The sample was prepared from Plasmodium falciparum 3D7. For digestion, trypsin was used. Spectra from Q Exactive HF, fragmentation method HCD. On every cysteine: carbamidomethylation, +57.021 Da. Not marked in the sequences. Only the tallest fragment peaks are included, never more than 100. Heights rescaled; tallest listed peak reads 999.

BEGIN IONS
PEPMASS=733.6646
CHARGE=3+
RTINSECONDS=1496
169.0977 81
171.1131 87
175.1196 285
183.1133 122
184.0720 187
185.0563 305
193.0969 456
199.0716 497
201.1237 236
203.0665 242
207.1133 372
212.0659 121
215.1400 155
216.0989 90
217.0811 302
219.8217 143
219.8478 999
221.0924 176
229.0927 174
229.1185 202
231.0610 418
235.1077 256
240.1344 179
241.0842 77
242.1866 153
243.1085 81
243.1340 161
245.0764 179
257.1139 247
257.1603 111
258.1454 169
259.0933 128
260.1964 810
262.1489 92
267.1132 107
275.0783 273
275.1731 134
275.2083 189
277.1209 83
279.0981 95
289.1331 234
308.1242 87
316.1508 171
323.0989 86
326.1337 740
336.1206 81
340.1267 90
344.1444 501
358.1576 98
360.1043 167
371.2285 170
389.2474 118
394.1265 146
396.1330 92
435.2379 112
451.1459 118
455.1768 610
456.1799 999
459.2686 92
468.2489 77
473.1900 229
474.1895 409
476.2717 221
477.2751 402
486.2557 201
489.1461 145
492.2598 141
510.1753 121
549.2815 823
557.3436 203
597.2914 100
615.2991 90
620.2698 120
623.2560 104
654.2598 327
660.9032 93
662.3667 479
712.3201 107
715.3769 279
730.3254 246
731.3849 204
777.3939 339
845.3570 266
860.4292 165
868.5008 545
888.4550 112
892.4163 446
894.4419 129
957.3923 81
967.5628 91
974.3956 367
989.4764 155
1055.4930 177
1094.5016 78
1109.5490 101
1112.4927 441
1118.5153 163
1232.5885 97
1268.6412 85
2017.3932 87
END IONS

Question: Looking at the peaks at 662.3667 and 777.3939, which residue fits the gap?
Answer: For a gap of 115.0272, the match is aspartate (D), with residue mass 115.0269.

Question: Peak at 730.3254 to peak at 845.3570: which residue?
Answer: Between the peaks lies a gap of 115.0316, matching aspartate (D), for which the residue mass is 115.0269.

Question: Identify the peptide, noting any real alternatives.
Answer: DDEEKLDEIGYDDIGGCKK, secure, 99%

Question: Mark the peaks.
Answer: 275.2083 is y2 | 435.2379 is y3 | 492.2598 is y4 | 549.2815 is y5 | 662.3667 is y6 | 777.3939 is y7 | 892.4163 is y8 | 1055.4930 is y9 | 231.0610 is b2 | 360.1043 is b3 | 489.1461 is b4 | 730.3254 is b6 | 845.3570 is b7 | 974.3956 is b8 | 1094.5016 is y10-H2O | 712.3201 is b6-H2O | 203.0665 is a2 | 275.0783 is int GGC | 336.1206 is int GYD | 344.1444 is int DDI | 371.2285 is int EKL | 394.1265 is int YDD | 451.1459 is int GYDD | 486.2557 is int EKLD

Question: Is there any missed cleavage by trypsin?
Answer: 2, C-terminal to K5 and K18.

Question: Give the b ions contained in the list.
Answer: b2, b3, b4, b6, b7 and b8.